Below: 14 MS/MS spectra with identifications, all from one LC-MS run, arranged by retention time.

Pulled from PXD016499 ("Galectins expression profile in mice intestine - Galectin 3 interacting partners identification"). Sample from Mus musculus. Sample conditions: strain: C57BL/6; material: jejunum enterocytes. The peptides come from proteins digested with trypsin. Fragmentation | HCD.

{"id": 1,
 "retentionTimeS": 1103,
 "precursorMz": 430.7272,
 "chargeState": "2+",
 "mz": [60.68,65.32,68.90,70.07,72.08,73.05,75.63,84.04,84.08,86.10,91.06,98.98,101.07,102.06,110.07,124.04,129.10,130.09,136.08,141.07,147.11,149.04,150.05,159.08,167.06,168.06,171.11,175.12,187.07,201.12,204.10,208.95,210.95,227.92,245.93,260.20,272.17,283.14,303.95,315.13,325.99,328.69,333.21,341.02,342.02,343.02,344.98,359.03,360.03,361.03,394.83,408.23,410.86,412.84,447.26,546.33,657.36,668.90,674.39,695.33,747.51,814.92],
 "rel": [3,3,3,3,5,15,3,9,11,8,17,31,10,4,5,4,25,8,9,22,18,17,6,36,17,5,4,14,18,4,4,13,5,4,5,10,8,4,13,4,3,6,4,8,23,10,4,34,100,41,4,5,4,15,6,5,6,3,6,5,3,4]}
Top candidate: GEQVNSVK - confident
Identified fragments:
72.08  Imm-V
84.04  Imm-E-H2O
84.08  Imm-K-NH3
101.07  Imm-Q
102.06  Imm-E
129.10  y1-H2O
130.09  y1-NH3
147.11  y1
159.08  a2
187.07  b2
315.13  b3
328.69  y6-H2O++
333.21  y3
447.26  y4
546.33  y5
657.36  y6-NH3
674.39  y6

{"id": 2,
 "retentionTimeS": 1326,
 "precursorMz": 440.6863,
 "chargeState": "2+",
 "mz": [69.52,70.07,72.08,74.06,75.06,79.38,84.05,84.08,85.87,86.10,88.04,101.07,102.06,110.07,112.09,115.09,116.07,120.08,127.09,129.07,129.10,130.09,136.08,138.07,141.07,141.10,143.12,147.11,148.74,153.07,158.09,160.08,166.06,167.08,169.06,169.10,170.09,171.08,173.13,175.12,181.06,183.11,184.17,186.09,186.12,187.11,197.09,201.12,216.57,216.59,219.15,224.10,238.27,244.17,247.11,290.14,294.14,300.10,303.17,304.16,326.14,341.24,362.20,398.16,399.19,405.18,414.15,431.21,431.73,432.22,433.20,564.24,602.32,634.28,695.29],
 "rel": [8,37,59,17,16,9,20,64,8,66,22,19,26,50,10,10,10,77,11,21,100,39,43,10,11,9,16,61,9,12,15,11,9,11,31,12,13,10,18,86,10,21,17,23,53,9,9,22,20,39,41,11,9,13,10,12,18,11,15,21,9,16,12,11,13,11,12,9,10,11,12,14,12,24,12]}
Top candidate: GQMMEER - probable
Identified fragments:
84.05  Imm-E-H2O
101.07  Imm-Q
102.06  Imm-E
112.09  Imm-R-NH3
158.09  a2
169.06  b2-NH3
175.12  y1
186.09  b2
300.10  b3-NH3
304.16  y2
433.20  y3
564.24  y4
695.29  y5

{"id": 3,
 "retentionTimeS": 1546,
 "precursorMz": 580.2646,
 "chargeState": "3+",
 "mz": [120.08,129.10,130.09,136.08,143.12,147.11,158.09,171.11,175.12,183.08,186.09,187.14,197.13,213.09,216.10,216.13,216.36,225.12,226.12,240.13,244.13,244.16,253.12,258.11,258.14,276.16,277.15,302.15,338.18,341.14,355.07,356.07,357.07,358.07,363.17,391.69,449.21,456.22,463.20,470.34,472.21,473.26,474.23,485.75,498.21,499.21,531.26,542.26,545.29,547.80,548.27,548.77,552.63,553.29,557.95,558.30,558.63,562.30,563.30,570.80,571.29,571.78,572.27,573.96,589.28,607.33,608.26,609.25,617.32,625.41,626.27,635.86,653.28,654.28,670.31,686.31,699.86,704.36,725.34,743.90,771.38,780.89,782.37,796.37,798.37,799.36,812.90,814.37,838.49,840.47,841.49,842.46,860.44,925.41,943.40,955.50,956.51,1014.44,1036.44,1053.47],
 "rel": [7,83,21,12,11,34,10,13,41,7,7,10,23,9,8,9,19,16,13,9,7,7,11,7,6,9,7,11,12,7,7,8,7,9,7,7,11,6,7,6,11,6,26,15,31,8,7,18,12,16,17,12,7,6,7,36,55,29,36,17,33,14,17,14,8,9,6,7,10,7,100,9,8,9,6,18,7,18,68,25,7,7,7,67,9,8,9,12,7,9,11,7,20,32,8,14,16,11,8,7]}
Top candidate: GSSKNPDQEAVQC[Carbamidomethyl]YR - confident
Identified fragments:
136.08  Imm-Y
158.09  y1-NH3
175.12  y1
338.18  y2
341.14  internal PDQ
363.17  y5++
456.22  b5-H2O
463.20  b9-H2O++
472.21  b9++
474.23  b5
498.21  y3
499.21  b10-NH3++
571.29  b6
608.26  y4-H2O
609.25  y4-NH3
626.27  y4
686.31  b7
725.34  y5
796.37  y6
814.37  b8
925.41  y7
943.40  b9
1014.44  b10
1036.44  y8-NH3
1053.47  y8

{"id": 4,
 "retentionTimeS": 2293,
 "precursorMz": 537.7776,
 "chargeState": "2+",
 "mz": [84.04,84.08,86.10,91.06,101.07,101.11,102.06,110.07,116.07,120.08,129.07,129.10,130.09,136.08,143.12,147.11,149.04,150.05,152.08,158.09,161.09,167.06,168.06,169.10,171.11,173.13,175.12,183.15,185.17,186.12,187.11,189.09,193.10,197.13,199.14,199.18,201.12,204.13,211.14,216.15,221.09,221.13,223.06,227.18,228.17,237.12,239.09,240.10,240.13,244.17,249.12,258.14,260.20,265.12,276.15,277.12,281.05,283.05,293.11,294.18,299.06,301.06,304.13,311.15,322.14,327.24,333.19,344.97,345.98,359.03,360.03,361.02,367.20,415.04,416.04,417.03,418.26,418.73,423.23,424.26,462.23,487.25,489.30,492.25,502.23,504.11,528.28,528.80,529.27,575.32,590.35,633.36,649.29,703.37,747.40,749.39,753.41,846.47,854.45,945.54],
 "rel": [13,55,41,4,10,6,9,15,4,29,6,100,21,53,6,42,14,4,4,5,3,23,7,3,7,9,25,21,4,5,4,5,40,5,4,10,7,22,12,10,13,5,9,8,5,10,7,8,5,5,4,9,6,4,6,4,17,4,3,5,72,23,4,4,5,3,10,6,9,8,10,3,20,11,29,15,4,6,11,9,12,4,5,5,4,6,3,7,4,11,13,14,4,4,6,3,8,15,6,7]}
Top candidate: GYTYTASAIK - confident
Identified fragments:
84.08  Imm-K-NH3
86.10  Imm-L/I
101.11  Imm-K
129.10  y1-H2O
130.09  y1-NH3
136.08  Imm-Y
147.11  y1
193.10  a2
221.09  b2
260.20  y2
304.13  b3-H2O
322.14  b3
418.26  y4
418.73  y8-H2O++
489.30  y5
529.27  precursor-NH3++
590.35  y6
753.41  y7
854.45  y8
Probable second peptide in the scan: KVVNPLFEK (2+, m/z 537.32): b2 228.17, y2 276.15, b3 327.24, y5 633.36, y6 747.40, y7 846.47, y8 945.54

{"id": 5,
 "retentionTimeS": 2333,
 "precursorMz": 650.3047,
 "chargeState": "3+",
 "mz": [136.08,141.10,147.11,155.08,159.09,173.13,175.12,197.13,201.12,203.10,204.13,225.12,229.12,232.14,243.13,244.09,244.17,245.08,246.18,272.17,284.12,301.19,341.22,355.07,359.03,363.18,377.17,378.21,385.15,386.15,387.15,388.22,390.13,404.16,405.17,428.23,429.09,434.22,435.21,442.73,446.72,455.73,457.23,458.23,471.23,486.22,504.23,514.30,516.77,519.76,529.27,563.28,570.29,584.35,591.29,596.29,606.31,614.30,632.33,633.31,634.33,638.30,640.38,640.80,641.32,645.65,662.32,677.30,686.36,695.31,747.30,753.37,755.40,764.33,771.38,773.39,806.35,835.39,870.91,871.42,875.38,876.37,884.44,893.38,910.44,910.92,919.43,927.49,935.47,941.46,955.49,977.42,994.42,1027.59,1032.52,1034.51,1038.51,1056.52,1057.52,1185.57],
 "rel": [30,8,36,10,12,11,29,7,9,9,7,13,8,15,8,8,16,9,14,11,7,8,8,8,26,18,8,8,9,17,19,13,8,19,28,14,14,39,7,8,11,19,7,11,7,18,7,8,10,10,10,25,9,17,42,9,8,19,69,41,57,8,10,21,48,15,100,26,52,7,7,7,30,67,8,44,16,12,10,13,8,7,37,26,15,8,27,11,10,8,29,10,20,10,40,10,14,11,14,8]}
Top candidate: LQRELDEATESNEAMGR - confident
Identified fragments:
175.12  y1
225.12  b2-NH3
232.14  y2
363.18  y3
378.21  b6++
434.22  y4
442.73  b7++
519.76  b9-H2O++
640.38  b5
677.30  y6
747.30  y7-NH3
755.40  b6
764.33  y7
884.44  b7
893.38  y8
927.49  a8
955.49  b8
994.42  y9
1038.51  b9-H2O
1056.52  b9
1057.52  b9 M+1
1185.57  b10

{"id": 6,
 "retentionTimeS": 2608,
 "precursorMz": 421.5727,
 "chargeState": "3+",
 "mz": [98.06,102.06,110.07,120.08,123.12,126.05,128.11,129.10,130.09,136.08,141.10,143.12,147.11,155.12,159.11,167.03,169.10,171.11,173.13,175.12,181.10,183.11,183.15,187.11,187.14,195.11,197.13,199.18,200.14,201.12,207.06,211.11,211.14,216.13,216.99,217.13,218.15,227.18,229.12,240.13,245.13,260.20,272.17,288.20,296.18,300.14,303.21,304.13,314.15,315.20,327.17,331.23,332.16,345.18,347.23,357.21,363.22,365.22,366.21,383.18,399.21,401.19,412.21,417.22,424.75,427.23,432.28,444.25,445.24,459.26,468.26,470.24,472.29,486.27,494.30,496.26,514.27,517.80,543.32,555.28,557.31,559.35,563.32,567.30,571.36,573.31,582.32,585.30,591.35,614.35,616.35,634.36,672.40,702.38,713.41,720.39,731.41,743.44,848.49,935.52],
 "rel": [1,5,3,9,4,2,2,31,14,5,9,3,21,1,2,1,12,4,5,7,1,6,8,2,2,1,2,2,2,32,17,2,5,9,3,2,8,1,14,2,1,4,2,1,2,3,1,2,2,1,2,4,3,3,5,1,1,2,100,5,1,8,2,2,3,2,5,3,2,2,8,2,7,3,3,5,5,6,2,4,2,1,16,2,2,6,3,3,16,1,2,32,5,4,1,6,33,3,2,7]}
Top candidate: VEVSKEPFSIK - confident
Identified fragments:
102.06  Imm-E
120.08  Imm-F
129.10  y1-H2O
130.09  y1-NH3
147.11  y1
201.12  a2
211.11  b2-H2O
229.12  b2
260.20  y2
296.18  y5++
314.15  internal PFS-H2O
315.20  internal VSK
327.17  internal SKE-H2O
332.16  internal PFS
345.18  internal SKE
347.23  y3
424.75  y7++
445.24  internal PFSI
459.26  y8-H2O++
468.26  y8++
494.30  y4
517.80  y9++
573.31  y10-H2O++
582.32  y10++
591.35  y5
702.38  y6-H2O
720.39  y6
848.49  y7
935.52  y8

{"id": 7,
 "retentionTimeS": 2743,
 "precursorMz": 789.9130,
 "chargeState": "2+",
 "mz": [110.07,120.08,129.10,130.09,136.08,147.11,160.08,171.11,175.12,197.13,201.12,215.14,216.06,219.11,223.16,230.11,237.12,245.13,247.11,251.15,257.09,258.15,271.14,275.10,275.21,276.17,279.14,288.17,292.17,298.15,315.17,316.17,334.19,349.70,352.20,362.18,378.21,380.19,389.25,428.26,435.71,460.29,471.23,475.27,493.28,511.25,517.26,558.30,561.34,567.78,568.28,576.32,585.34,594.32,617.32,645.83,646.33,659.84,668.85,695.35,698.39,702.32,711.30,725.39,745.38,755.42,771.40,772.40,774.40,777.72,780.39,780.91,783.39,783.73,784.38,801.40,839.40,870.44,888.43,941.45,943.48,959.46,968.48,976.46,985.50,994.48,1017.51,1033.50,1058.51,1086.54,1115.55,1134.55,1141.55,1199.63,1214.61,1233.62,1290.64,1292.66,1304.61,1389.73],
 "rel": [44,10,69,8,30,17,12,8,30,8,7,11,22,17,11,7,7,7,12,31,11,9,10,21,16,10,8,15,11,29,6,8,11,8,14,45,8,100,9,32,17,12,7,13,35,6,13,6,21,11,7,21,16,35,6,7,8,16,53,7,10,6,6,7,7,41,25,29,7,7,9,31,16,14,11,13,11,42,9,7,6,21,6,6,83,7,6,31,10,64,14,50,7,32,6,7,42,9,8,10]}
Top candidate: EIHLTPSTDFYKK - confident
Identified fragments:
110.07  Imm-H
120.08  Imm-F
129.10  y1-H2O
130.09  y1-NH3
136.08  Imm-Y
147.11  y1
215.14  a2
223.16  internal IH-CO
251.15  internal IH
275.21  y2
292.17  internal YK
352.20  a3
362.18  b3-H2O
380.19  b3
475.27  b4-H2O
493.28  b4
576.32  b5-H2O
585.34  y4
594.32  b5
659.84  y11-H2O++
668.85  y11++
711.30  internal PSTDFY
725.39  y12++
780.91  precursor-H2O++
784.38  y6-NH3
801.40  y6
870.44  y7-H2O
968.48  y8-NH3
976.46  b9-H2O
985.50  y8
994.48  b9
1086.54  y9
1141.55  b10
1199.63  y10
1304.61  b11

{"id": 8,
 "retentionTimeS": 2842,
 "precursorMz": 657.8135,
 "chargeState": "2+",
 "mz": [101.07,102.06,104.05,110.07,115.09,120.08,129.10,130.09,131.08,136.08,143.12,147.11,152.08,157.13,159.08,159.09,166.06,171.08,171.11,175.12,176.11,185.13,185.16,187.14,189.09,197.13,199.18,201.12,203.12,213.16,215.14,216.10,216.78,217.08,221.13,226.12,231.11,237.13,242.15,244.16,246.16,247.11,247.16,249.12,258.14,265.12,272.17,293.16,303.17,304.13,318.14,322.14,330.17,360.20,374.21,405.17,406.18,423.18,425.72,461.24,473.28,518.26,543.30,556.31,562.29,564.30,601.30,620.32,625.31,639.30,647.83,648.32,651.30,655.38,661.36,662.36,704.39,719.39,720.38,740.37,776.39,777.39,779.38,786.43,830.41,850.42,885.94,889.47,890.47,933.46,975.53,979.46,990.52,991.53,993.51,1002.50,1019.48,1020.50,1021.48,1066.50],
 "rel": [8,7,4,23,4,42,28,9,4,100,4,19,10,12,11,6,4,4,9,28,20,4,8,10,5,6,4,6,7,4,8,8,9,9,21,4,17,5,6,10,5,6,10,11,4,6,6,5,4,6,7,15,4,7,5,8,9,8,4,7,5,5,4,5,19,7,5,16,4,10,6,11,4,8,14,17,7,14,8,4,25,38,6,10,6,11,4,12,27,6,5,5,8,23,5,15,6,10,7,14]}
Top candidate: FTSEMVM[Oxidation]VQAR - confident
Identified fragments:
101.07  Imm-Q
102.06  Imm-E
104.05  Imm-M
120.08  Imm-F
175.12  y1
221.13  a2
231.11  b2-H2O
246.16  y2
249.12  b2
318.14  b3-H2O
360.20  y6++
374.21  y3
425.72  y7++
473.28  y4
620.32  y5
655.38  y6-CH4SO
719.39  y6
786.43  y7-CH4SO
850.42  y7
979.46  y8
1002.50  y9-CH4SO
1066.50  y9

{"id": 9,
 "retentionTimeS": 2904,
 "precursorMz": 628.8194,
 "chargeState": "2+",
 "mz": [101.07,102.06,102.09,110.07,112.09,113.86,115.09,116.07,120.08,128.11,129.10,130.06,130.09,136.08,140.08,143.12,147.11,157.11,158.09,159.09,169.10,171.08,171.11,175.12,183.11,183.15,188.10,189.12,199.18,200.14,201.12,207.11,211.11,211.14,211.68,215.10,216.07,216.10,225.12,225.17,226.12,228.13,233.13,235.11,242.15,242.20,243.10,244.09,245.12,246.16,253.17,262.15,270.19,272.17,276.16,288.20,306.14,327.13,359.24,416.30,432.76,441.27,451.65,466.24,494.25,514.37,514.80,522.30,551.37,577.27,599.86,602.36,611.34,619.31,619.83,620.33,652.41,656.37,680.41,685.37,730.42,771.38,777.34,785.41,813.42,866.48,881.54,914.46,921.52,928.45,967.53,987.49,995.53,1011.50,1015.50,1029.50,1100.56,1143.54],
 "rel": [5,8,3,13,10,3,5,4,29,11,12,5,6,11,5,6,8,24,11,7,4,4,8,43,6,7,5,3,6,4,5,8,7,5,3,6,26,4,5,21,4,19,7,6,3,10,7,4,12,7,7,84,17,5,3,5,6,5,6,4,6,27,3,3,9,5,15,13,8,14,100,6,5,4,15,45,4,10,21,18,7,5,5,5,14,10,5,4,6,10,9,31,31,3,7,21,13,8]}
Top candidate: INTDQYYLAR - confident
Identified fragments:
101.07  Imm-Q
112.09  Imm-R-NH3
136.08  Imm-Y
157.11  y1-H2O
158.09  y1-NH3
175.12  y1
200.14  a2
211.11  b2-NH3
228.13  b2
246.16  y2
359.24  y3
522.30  y4
685.37  y5
813.42  y6
928.45  y7
1029.50  y8
1143.54  y9

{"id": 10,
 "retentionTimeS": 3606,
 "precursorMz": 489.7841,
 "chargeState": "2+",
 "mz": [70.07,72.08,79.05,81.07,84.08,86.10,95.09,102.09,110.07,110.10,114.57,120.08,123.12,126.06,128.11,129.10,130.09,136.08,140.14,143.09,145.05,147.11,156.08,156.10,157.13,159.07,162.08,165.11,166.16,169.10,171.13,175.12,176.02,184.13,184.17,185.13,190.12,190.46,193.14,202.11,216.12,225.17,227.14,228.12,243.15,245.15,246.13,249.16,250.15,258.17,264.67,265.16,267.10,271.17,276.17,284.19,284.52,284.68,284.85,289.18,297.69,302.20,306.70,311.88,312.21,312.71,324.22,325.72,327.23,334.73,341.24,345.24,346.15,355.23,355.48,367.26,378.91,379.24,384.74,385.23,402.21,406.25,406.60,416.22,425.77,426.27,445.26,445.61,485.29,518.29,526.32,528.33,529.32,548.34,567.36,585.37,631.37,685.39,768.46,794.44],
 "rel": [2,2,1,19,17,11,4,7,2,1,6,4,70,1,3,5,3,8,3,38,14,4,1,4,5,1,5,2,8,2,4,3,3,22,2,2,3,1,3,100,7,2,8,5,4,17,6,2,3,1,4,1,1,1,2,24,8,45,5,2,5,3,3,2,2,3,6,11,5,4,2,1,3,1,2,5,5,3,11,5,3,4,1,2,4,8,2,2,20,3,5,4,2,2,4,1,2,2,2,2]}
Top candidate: ALYLLETR - probable
Identified fragments:
86.10  Imm-L/I
136.08  Imm-Y
157.13  a2
175.12  y1
185.13  b2
276.17  y2
445.26  y7-H2O++
518.29  y4
631.37  y5
685.39  b6-H2O
794.44  y6

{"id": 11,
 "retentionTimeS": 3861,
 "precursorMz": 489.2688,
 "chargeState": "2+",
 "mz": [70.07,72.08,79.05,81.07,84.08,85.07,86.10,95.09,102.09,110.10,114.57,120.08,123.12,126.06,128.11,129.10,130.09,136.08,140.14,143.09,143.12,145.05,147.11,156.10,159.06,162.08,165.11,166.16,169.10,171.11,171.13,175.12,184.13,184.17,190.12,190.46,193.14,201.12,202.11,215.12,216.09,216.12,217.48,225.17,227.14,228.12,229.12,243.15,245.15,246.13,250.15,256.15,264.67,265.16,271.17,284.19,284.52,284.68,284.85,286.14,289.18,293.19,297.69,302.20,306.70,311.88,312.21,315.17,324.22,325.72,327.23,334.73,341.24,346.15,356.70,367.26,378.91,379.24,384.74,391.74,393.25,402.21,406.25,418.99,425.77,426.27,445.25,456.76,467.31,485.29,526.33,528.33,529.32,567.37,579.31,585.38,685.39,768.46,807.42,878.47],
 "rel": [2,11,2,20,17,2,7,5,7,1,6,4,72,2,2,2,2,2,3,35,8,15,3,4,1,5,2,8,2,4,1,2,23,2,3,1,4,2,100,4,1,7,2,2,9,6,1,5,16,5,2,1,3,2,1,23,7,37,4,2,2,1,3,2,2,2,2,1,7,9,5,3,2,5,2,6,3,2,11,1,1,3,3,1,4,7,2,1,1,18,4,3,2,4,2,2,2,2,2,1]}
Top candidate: VADLADFVK - probable
Identified fragments:
72.08  Imm-V
84.08  Imm-K-NH3
86.10  Imm-L/I
120.08  Imm-F
129.10  y1-H2O
130.09  y1-NH3
143.12  a2
147.11  y1
171.11  b2
246.13  y4-NH3++
286.14  b3
393.25  y3
579.31  y5
807.42  y7
878.47  y8

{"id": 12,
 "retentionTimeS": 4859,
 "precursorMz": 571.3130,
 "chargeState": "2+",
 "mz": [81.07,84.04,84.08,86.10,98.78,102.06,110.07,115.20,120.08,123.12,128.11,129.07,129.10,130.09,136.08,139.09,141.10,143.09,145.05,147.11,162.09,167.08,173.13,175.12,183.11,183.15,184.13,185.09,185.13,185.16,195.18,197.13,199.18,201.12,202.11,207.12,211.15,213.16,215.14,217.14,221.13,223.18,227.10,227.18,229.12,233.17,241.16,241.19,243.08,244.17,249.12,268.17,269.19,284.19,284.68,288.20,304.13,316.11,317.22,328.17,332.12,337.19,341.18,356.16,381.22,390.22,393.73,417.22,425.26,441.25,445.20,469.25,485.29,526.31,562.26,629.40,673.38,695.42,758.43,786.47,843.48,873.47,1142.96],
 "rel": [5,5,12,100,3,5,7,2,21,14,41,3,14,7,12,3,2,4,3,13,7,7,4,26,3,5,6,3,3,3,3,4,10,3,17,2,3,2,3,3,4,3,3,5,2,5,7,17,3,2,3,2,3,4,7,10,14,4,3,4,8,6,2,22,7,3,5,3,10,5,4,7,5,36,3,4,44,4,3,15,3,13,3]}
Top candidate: [Gln->pyro-Glu]-QMLLFTHIR - confident
Identified fragments:
84.04  a1
86.10  Imm-L/I
110.07  Imm-H
120.08  Imm-F
175.12  y1
199.18  internal LL-CO
221.13  internal FT-CO
227.18  internal LL
243.08  b2
249.12  internal FT
288.20  y2
328.17  a3
337.19  y5++
356.16  b3
393.73  y6++
425.26  y3
441.25  a4
469.25  b4
526.31  y4
673.38  y5
786.47  y6

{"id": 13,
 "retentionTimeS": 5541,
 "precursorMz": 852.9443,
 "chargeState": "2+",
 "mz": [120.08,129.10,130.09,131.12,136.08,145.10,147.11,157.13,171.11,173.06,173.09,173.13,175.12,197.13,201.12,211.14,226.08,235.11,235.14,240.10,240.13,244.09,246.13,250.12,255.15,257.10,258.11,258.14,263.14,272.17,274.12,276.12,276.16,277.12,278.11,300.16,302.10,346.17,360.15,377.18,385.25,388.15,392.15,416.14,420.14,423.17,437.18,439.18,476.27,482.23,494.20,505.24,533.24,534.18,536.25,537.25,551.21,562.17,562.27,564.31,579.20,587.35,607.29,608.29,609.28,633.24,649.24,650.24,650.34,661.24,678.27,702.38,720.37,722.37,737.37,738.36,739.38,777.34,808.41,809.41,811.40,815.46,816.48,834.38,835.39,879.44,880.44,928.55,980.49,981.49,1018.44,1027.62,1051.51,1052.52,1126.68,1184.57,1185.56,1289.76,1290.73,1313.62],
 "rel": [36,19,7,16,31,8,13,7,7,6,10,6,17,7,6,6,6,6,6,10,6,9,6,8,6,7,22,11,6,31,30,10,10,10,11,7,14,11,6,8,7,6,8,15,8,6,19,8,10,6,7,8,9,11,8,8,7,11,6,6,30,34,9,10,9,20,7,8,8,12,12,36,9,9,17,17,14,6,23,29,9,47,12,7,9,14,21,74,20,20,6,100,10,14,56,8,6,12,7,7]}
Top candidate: DGENYVVLLDTTLPR - confident
Identified fragments:
136.08  Imm-Y
173.06  b2
175.12  y1
255.15  y2-NH3
272.17  y2
302.10  b3
377.18  internal NYV
385.25  y3
416.14  b4
551.21  a5
562.17  b5-NH3
579.20  b5
587.35  y5
661.24  b6-NH3
678.27  b6
702.38  y6
777.34  b7
815.46  y7
928.55  y8
1027.62  y9
1126.68  y10

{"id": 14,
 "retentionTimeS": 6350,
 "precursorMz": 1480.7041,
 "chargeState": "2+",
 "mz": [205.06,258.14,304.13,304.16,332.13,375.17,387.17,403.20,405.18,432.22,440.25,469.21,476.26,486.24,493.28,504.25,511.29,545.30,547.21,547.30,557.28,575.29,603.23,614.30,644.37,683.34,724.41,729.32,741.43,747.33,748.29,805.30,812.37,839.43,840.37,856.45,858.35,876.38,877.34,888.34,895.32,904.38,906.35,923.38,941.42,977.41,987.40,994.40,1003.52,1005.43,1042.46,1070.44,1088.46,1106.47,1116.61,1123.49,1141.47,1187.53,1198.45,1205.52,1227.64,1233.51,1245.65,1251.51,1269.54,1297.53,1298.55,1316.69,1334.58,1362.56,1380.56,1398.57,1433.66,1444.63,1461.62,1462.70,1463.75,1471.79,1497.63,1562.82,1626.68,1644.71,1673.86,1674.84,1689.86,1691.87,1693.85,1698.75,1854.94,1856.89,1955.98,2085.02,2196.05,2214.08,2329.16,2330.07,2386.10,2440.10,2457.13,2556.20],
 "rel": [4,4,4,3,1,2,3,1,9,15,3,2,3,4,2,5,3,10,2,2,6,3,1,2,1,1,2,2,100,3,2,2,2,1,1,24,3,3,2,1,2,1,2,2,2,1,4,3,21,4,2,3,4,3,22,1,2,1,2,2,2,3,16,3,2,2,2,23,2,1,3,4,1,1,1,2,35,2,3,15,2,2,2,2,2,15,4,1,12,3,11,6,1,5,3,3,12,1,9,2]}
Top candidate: TVGM[Oxidation]VAGDEETYEVFAELFDPVIQER - confident
Identified fragments:
205.06  internal GM[Oxidation]
258.14  b3
304.13  internal VGM[Oxidation]
304.16  y2
387.17  b4-H2O
403.20  internal VGM[Oxidation]V
405.18  b4
432.22  y3
440.25  b5-CH4SO
486.24  b5-H2O
504.25  b5
511.29  b6-CH4SO
545.30  y4
557.28  b6-H2O
575.29  b6
614.30  b7-H2O
644.37  y5
683.34  b8-CH4SO
729.32  b8-H2O
741.43  y6
747.33  b8
839.43  y7-NH3
856.45  y7
876.38  b9
941.42  b10-CH4SO
987.40  b10-H2O
1003.52  y8
1005.43  b10
1088.46  b11-H2O
1106.47  b11
1116.61  y9
1227.64  y10-H2O
1245.65  y10
1251.51  b12-H2O
1269.54  b12
1316.69  y11
1334.58  b13-CH4SO
1380.56  b13-H2O
1398.57  b13
1463.75  y12
1497.63  b14
1562.82  y13
1644.71  b15
1673.86  y14-H2O
1674.84  y14-NH3
1691.87  y14
1854.94  y15
1955.98  y16
2085.02  y17
2196.05  y18-H2O
2214.08  y18
2386.10  y20
2440.10  y21-NH3
2457.13  y21
2556.20  y22